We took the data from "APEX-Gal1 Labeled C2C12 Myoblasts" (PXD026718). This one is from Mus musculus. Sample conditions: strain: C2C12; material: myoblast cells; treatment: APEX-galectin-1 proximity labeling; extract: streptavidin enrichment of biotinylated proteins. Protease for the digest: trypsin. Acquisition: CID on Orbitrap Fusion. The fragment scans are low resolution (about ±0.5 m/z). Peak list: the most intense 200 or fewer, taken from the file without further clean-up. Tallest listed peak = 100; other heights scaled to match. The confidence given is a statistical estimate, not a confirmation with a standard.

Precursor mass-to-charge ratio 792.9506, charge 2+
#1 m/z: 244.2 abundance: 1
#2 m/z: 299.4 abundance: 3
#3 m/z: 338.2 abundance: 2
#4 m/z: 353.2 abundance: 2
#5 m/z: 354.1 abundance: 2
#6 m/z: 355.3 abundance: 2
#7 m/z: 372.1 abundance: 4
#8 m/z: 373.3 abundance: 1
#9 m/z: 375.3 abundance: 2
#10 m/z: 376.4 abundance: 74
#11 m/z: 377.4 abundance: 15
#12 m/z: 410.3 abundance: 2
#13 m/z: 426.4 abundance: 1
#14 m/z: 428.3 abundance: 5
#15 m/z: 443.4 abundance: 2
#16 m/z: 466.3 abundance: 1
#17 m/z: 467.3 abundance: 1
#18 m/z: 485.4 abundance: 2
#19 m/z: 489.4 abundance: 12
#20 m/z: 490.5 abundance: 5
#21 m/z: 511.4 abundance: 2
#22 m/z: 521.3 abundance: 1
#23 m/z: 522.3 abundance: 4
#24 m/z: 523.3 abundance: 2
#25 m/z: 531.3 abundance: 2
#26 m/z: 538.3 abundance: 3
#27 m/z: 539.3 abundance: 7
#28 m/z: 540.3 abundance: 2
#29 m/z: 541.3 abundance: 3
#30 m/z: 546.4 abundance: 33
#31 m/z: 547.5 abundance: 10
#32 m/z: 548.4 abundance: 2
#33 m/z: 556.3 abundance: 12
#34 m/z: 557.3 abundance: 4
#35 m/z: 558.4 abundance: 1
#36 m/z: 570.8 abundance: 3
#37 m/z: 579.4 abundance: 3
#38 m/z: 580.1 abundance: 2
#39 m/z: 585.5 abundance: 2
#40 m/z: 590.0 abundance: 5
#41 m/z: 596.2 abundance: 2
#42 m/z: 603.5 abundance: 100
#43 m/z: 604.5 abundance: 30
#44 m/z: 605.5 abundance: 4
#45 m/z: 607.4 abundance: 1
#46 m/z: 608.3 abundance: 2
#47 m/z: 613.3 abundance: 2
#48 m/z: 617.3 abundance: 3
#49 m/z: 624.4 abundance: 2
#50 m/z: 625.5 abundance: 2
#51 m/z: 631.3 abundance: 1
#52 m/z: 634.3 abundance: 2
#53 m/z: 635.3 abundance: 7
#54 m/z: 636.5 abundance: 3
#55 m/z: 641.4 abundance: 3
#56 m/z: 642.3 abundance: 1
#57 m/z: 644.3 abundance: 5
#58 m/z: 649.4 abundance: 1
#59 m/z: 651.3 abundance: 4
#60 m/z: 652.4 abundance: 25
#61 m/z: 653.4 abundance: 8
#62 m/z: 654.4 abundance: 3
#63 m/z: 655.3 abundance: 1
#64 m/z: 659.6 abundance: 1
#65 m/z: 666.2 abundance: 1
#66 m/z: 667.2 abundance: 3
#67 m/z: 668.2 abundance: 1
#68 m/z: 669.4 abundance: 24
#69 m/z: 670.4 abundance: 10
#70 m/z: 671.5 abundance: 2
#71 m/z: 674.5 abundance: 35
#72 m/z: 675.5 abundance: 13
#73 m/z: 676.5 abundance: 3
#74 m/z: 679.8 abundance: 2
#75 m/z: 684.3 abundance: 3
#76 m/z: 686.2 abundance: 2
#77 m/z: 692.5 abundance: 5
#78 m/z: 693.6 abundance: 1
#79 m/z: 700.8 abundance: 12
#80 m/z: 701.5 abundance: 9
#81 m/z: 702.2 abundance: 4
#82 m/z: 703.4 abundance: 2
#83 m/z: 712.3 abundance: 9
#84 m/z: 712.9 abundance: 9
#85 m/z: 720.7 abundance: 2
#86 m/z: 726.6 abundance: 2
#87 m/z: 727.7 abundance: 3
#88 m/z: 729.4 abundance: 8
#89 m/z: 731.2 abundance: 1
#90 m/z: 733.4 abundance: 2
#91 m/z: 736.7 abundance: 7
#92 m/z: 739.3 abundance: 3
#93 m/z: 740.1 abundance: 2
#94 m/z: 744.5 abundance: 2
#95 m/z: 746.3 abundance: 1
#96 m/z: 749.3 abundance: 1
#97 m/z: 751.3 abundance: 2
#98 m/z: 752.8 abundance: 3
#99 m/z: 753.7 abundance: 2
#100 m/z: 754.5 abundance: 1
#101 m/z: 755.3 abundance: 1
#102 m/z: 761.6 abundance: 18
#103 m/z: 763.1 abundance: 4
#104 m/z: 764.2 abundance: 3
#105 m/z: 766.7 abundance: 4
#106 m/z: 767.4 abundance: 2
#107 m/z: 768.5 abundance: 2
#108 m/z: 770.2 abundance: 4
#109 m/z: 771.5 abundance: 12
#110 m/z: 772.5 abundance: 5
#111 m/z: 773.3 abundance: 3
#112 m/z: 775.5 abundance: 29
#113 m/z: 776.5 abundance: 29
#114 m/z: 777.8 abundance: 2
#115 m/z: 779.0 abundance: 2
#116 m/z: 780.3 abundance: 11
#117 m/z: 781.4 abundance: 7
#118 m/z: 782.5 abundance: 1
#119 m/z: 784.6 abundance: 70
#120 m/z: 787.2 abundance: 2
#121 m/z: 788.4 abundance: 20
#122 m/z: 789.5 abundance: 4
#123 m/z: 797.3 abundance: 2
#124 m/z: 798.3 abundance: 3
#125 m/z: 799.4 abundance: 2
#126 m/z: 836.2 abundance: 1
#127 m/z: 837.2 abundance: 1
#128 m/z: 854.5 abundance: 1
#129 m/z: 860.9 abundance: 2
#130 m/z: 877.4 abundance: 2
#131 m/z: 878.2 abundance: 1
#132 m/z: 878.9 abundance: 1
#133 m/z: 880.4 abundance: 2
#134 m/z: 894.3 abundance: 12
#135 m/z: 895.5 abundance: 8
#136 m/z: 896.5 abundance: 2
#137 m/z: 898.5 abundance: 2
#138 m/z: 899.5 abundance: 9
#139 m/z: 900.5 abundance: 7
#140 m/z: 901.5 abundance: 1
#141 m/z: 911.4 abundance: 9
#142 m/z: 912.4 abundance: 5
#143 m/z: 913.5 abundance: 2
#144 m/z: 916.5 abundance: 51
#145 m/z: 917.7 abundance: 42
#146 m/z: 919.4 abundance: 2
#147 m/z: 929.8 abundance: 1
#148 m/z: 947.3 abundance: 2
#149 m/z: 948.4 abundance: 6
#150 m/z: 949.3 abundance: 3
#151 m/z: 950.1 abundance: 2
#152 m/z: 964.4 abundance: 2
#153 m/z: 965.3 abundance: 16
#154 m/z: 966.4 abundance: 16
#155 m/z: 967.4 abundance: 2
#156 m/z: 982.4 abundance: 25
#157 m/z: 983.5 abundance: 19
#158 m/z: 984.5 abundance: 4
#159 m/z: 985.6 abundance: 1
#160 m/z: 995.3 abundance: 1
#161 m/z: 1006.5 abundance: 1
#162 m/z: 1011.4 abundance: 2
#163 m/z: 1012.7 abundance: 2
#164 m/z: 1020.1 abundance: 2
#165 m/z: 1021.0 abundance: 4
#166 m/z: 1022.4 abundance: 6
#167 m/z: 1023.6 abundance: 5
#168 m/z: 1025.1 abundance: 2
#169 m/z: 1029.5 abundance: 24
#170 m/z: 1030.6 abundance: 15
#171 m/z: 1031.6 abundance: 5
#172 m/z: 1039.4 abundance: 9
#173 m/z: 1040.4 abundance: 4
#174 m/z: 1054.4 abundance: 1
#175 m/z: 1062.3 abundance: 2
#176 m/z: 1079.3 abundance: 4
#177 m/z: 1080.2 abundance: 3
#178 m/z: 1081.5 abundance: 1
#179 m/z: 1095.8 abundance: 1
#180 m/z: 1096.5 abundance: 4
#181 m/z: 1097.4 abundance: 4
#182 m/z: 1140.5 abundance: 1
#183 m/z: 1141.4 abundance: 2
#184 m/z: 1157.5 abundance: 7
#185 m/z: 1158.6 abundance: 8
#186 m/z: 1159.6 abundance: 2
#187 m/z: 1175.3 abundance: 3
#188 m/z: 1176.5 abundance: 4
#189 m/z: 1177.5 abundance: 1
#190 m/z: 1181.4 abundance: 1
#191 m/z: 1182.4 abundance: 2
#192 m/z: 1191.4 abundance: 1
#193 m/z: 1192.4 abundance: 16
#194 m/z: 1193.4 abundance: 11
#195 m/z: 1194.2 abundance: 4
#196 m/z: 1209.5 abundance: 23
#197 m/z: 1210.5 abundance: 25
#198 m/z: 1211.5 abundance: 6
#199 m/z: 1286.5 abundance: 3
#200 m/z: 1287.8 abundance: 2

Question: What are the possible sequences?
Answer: LANEQIQNAGGLK[TMT6plex], 99%

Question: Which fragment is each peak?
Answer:
603.5,y4
376.4,y1
916.5,y7
674.5,y5
546.4,y3
604.5,y4 M+1
982.4,b9
652.4,b6-NH3
669.4,b6
1029.5,y8
1209.5,b12
788.4,y6
983.5,b9 M+1
965.3,b9-NH3
377.4,y1 M+1
1030.6,y8 M+1
675.5,y5 M+1
489.4,y2
556.3,b5
894.3,b8-NH3
700.8,y11(2+)
780.3,b7-NH3
670.4,b6 M+1
547.5,y3 M+1
911.4,b8
899.5,y7-NH3
1039.4,b10
653.4,b6-NH3 M+1
895.5,b8-NH3 M+1
539.3,b5-NH3
781.4,b7-NH3 M+1
900.5,y7-NH3 M+1
912.4,b8 M+1
428.3,b4
490.5,y2 M+1
1040.4,b10 M+1
789.5,y6 M+1
1096.5,b11
557.3,b5 M+1
651.3,b6-H2O
538.3,b5-H2O
540.3,b5-NH3 M+1

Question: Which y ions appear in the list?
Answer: y1, y2, y3, y4, y5, y6, y7, y8 and y11.